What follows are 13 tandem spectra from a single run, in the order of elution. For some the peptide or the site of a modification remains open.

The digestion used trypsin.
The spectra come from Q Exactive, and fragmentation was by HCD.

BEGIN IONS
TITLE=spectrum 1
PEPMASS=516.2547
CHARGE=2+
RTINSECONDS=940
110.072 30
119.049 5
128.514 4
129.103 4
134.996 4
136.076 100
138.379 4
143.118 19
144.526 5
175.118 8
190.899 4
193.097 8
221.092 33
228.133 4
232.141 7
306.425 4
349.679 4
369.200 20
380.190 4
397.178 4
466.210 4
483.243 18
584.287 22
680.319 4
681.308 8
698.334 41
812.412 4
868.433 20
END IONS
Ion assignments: immonium H = 110.072; immonium Y = 136.076; y(1) = 175.118; a(2) = 193.097; b(2) = 221.092; int. LN = 228.133; y(2) = 369.200; y(3)-NH3 = 466.210; y(3) = 483.243; y(4) = 584.287; y(5)-H2O = 680.319; y(5)-NH3 = 681.308; y(5) = 698.334; y(7) = 868.433
What it could be: {"YGLNTNH[Carbamidomethyl]R": "70%"}

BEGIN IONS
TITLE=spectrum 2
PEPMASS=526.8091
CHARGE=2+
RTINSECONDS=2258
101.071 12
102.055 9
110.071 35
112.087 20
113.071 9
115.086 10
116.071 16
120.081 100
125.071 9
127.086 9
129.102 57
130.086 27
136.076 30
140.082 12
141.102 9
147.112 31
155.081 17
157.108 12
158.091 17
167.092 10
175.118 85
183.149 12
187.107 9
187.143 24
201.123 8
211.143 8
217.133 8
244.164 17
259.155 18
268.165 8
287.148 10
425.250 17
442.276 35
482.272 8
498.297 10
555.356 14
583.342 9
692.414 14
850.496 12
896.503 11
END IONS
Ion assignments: immonium H = 110.071; immonium R-NH3 = 112.087; immonium F = 120.081; int. PG-CO = 127.086; int. PG = 155.081; y(1)-H2O = 157.108; y(1)-NH3 = 158.091; y(1) = 175.118; int. LP-CO = 183.149; int. LP = 211.143; int. LPG = 268.165; b(2)-NH3 = 287.148; y(4)-NH3 = 425.250; y(4) = 442.276; y(5) = 555.356; y(7) = 896.503
What it could be: {"RFH[Carbamidomethyl]LPGIR": "65%"}

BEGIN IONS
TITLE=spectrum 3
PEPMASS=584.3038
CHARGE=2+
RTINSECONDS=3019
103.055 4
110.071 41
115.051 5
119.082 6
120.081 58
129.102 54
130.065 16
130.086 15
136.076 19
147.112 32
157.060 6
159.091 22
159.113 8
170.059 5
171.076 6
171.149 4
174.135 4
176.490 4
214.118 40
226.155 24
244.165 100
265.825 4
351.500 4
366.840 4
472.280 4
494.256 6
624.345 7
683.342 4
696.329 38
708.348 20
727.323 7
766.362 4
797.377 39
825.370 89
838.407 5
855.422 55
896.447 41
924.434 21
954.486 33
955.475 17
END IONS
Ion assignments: b(2) = 115.051; immonium F = 120.081; y(1)-H2O = 129.102; y(1)-NH3 = 130.086; y(1) = 147.112; b(3) = 214.118; y(2)-H2O = 226.155; y(2) = 244.165; y(4) = 472.280; b(7) = 696.329; y(6) = 708.348; a(8) = 797.377; b(8) = 825.370; y(7)-NH3 = 838.407; y(7) = 855.422; a(9) = 896.447; b(9) = 924.434; y(8) = 954.486
What it could be: {"GGVVFVDEVPK plus a sodium ion in place of a proton (+21.982 Da), site not determined": "90%"}

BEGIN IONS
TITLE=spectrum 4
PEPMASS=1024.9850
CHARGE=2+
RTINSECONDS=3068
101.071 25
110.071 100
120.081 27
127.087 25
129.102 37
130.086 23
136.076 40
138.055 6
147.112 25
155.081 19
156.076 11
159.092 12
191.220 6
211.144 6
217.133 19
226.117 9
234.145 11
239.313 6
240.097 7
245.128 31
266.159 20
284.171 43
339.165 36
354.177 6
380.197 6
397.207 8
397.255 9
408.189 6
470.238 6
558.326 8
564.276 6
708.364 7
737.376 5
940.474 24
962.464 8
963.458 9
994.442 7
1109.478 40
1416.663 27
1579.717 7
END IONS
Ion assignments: immonium Q = 101.071; immonium H = 110.071; immonium F = 120.081; a(2) = 127.087; y(1)-H2O = 129.102; y(1)-NH3 = 130.086; immonium Y = 136.076; y(1) = 147.112; b(2) = 155.081; int. PL = 211.144; int. PF-CO = 217.133; b(3) = 226.117; int. PF = 245.128; y(2)-H2O = 266.159; y(2) = 284.171; y(3) = 397.255; int. PFY = 408.189; b(5) = 470.238; y(9) = 940.474; b(9) = 994.442; b(10) = 1109.478; y(13) = 1416.663; y(14) = 1579.717
What it could be: {"GPAPFYPLEDGTAGEQLHK, carrying a sodium ion in place of a proton (+21.982 Da) at an undetermined site": "40%"}

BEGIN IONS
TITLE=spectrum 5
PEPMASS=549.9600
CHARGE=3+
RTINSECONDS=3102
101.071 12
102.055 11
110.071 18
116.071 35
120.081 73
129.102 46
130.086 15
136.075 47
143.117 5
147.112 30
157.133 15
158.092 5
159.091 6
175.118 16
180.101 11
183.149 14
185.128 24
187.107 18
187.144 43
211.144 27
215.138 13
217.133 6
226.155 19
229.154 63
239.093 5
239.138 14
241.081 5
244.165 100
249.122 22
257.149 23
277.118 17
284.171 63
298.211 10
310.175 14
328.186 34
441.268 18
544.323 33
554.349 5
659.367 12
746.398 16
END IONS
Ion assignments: a(1) = 116.071; y(1)-H2O = 129.102; y(1)-NH3 = 130.086; y(1) = 147.112; y(2)-H2O = 226.155; a(2) = 229.154; b(2)-H2O = 239.138; y(2) = 244.165; b(2) = 257.149; int. IAL = 298.211; b(3)-H2O = 310.175; b(3) = 328.186; b(4) = 441.268; b(5) = 554.349; y(7) = 659.367; y(8) = 746.398
What it could be: {"[Acetyl]-TIALIM[Oxidation]NSSGSTGLPK": "80%"}

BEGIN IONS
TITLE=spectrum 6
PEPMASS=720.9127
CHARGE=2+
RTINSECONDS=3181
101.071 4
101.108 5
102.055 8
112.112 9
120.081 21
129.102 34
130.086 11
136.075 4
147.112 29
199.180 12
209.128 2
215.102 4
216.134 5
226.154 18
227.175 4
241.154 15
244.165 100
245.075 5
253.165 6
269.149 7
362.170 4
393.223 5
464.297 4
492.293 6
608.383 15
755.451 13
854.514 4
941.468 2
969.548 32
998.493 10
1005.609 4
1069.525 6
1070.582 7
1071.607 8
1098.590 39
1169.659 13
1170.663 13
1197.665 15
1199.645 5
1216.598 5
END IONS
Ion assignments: immonium K = 101.108; immonium E = 102.055; a(1) = 112.112; immonium F = 120.081; y(1)-H2O = 129.102; y(1)-NH3 = 130.086; y(1) = 147.112; int. VD = 215.102; y(2)-H2O = 226.154; y(2) = 244.165; int. DE = 245.075; int. FVD = 362.170; b(4)-NH3 = 393.223; b(5)-NH3 = 492.293; b(6) = 608.383; b(7) = 755.451; b(8) = 854.514; b(9) = 969.548; y(10)-H2O = 1070.582; b(10) = 1098.590; a(11) = 1169.659; a(11) isotope = 1170.663; b(11) = 1197.665
What it could be: {"[Delta:H(2)C(2)]-LRGGVVFVDEVPK": "55%"}

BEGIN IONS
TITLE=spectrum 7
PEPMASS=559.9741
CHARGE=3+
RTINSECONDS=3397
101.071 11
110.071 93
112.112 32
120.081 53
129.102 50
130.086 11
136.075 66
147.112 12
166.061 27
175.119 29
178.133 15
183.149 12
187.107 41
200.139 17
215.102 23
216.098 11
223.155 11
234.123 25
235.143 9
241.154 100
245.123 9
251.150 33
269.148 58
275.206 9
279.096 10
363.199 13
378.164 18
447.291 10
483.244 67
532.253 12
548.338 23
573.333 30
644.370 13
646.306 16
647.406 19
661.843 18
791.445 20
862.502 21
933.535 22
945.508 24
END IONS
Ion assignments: immonium Q = 101.071; y(1)-H2O = 129.102; y(1)-NH3 = 130.086; immonium Y = 136.075; y(1) = 147.112; a(2) = 241.154; b(2) = 269.148; y(2) = 275.206; int. VDY = 378.164; y(4) = 447.291; b(4) = 483.244; y(5) = 548.338; b(5) = 646.306; y(6) = 647.406; y(8) = 862.502; y(9) = 933.535
What it could be: {"[Delta:H(2)C(2)]-EIVDYVASQVTTAKK": "90%"}

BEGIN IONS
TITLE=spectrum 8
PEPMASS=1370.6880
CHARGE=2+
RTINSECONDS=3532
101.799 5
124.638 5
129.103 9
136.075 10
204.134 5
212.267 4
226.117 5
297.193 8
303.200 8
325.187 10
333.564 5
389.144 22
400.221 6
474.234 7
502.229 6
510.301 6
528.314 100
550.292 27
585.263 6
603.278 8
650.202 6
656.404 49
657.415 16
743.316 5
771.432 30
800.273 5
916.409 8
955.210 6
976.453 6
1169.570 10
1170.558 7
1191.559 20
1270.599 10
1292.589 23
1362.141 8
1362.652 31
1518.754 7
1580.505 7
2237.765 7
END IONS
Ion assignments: y(1)-H2O = 129.103; immonium Y = 136.075; y(2) = 204.134; int. PGA = 226.117; y(3) = 303.200; int. PGAV = 325.187; b(4)-NH3 = 389.144; b(5)-NH3 = 502.229; y(6) = 528.314; b(6)-NH3 = 603.278; y(7) = 656.404; y(8) = 771.432; y(12) = 1191.559; y(13) = 1292.589; precursor-NH3 2+ = 1362.141; y(15) = 1518.754
What it could be: {"QGYGLTETTSAILITPEGDDKPGAVGK plus a sodium ion in place of a proton (+21.982 Da), site not determined": "40%"}

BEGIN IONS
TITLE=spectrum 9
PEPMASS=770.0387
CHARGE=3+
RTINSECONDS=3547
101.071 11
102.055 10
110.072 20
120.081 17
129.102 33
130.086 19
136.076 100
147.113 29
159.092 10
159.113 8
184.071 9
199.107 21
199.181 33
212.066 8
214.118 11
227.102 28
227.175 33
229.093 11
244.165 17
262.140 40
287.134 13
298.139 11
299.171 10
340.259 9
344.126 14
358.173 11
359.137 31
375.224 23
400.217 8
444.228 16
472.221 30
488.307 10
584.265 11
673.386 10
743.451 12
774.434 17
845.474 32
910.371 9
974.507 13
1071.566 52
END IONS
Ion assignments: immonium E = 102.055; y(1)-H2O = 129.102; y(1)-NH3 = 130.086; immonium Y = 136.076; y(1) = 147.113; int. PE-CO = 199.107; int. LI-CO = 199.181; int. VN = 214.118; int. PE = 227.102; int. LI = 227.175; int. NN = 229.093; y(2) = 262.140; int. ATN = 287.134; int. PEA = 298.139; int. NAL = 299.171; int. ATNA = 358.173; b(3) = 359.137; y(3) = 375.224; int. TNAL = 400.217; a(4) = 444.228; b(4) = 472.221; y(4) = 488.307; int. PEATNA = 584.265; y(6) = 673.386; y(7) = 774.434; y(8) = 845.474; b(8) = 910.371; y(9) = 974.507; y(10) = 1071.566
What it could be: {"[Carbamidomethyl]-GPM[Oxidation]IMSGYVNNPEATNALIDK": "70%"}

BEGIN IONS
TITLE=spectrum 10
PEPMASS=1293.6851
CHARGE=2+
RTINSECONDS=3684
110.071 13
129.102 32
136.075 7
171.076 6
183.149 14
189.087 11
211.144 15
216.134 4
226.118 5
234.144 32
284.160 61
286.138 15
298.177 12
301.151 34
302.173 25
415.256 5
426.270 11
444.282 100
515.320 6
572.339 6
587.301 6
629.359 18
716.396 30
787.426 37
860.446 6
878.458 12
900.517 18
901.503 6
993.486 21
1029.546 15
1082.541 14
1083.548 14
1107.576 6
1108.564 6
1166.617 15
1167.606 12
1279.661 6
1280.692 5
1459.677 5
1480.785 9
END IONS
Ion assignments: immonium H = 110.071; y(1)-H2O = 129.102; immonium Y = 136.075; b(2)-H2O = 171.076; int. PL-CO = 183.149; b(2) = 189.087; int. PL = 211.144; y(2)-H2O = 216.134; int. GAP = 226.118; y(2) = 234.144; b(3)-H2O = 284.160; int. ID[Carbamidomethyl] = 286.138; int. PLS = 298.177; int. D[Carbamidomethyl]K = 301.151; b(3) = 302.173; b(4) = 415.256; y(4)-H2O = 426.270; y(4) = 444.282; y(5) = 515.320; y(6) = 572.339; b(5) = 587.301; y(7) = 629.359; y(8) = 716.396; y(9) = 787.426; b(7)-H2O = 860.446; b(7) = 878.458; y(10) = 900.517; b(8) = 993.486; y(11) = 1029.546; y(12) = 1166.617; y(15) = 1480.785
What it could be: {"STLID[Carbamidomethyl]KYDLSNLHEIASGGAPLSK": "35%"}

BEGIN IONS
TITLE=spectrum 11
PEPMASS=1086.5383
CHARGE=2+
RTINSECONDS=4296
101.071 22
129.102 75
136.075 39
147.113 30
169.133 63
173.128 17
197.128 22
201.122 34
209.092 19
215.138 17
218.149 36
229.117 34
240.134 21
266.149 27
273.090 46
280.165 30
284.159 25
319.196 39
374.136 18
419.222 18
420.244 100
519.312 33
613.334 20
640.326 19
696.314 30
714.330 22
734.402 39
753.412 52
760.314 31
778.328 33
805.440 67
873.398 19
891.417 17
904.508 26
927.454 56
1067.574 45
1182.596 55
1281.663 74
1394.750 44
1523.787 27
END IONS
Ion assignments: immonium Q = 101.071; y(1)-H2O = 129.102; immonium Y = 136.075; y(1) = 147.113; y(2)-NH3 = 201.122; y(2) = 218.149; b(2)-H2O = 273.090; y(3) = 319.196; b(3)-H2O = 374.136; y(4) = 420.244; y(5) = 519.312; b(6)-CH4SO = 714.330; y(7) = 734.402; b(6)-H2O = 760.314; b(6) = 778.328; y(8) = 805.440; b(7)-H2O = 873.398; b(7) = 891.417; y(9) = 904.508; y(10) = 1067.574; y(11) = 1182.596; y(12) = 1281.663; y(13) = 1394.750; y(14) = 1523.787
What it could be: {"[Acetyl]-TM[Oxidation]TEKEIVDYVASQVTTAK": "90%"}

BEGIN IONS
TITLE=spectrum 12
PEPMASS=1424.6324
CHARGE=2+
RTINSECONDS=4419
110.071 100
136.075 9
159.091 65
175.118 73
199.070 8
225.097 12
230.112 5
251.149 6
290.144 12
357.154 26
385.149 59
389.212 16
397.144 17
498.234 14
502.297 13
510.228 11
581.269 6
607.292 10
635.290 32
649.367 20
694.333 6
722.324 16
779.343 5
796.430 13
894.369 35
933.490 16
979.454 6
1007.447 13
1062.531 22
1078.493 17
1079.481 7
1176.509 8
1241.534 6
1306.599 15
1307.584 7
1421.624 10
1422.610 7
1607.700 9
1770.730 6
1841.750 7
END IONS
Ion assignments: immonium H = 110.071; immonium Y = 136.075; immonium W = 159.091; y(1) = 175.118; b(2) = 199.070; int. HS = 225.097; int. LH = 251.149; y(2) = 290.144; a(3) = 357.154; b(3) = 385.149; y(3) = 389.212; int. HSGD = 397.144; b(4) = 498.234; y(4) = 502.297; a(5) = 607.292; b(5) = 635.290; y(5) = 649.367; b(6) = 722.324; b(7) = 779.343; y(6) = 796.430; b(8) = 894.369; y(7) = 933.490; a(9) = 979.454; b(9) = 1007.447; y(8) = 1062.531; b(10) = 1078.493; y(10) = 1306.599; y(11) = 1421.624; y(12) = 1607.700
What it could be: {"[Delta:H(2)C(2)]-DGWLHSGDIAYWDEDEHFFIVDR": "45%", "[Delta:H(2)C(2)]-DGWLHSGDLAYWDEDEHFFIVDR": "45%"}
The I/L forms fit the peaks equally well.

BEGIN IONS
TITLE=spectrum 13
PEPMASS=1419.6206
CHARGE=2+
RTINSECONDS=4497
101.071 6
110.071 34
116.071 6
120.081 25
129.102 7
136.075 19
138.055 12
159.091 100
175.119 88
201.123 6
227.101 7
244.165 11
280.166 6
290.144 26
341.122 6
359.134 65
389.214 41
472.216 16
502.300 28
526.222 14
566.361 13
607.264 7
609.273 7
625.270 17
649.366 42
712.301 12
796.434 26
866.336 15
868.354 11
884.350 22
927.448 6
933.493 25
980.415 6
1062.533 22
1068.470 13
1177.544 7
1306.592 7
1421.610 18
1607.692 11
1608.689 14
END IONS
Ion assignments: immonium H = 110.071; immonium F = 120.081; immonium Y = 136.075; immonium W = 159.091; y(1) = 175.119; y(2) = 290.144; b(3)-H2O = 341.122; b(3) = 359.134; y(3) = 389.214; b(4) = 472.216; y(4) = 502.300; b(5)-H2O = 607.264; b(5) = 625.270; y(5) = 649.366; b(6) = 712.301; y(6) = 796.434; b(8)-H2O = 866.336; b(8) = 884.350; y(7) = 933.493; y(8) = 1062.533; b(10) = 1068.470; y(9) = 1177.544; y(10) = 1306.592; y(11) = 1421.610; y(12) = 1607.692; y(12) isotope = 1608.689
What it could be: {"DGWLH[Oxidation]SGDIAYWDEDEHFFIVDR": "35%", "DGWLH[Oxidation]SGDLAYWDEDEHFFIVDR": "35%"}
The I/L forms fit the peaks equally well.